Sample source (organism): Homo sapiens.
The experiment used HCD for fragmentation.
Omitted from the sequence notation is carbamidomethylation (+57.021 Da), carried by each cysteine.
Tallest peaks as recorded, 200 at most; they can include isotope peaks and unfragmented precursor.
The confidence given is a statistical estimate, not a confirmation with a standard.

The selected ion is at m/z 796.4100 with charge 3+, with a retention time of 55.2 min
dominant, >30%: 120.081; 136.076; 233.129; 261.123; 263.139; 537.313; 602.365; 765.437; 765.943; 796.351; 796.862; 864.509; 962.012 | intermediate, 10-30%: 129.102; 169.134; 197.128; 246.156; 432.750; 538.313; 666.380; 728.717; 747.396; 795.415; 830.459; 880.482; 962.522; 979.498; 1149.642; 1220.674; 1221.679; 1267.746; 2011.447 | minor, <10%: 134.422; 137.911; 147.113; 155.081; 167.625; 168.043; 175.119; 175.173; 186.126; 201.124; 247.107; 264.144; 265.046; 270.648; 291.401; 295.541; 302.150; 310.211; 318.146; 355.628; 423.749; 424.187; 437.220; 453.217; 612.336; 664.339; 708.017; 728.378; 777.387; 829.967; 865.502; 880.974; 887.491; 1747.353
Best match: FGPYYTEPVIAGLDPKTFKPF 0.90
Elemental formula: C118H167N23O30 | Calculated monoisotopic mass: 2386.2249 Da | Precursor mass error: -7.0 ppm | Protein match: Proteasome subunit beta type-3 (PSMB3, P49720) | Residues: 100-120 | Protein's organism: Homo sapiens | Measured neutral mass: 2386.208 Da
Peak identities:
mz,ion
120.081,Imm-F
136.076,Imm-Y
155.081,internal-GP
169.134,internal-PV-CO
197.128,internal-PV
233.129,internal-PY-CO
261.123,internal-PY
263.139,y_2
264.144,y_2 iso1
302.150,b_3
310.211,internal-PVI
318.146,internal-GPY
423.749,y_7-H2O²⁺
424.187,internal-PYY
432.750,y_7²⁺
602.365,internal-PKTFK
747.396,y_20³⁺
765.437,y_14²⁺
765.943,y_14²⁺ iso1
829.967,y_15²⁺
864.509,y_7
880.482,y_16²⁺
962.012,y_17²⁺
962.522,y_17²⁺ iso1
1149.642,y_10
1220.674,y_11
1221.679,y_11 iso1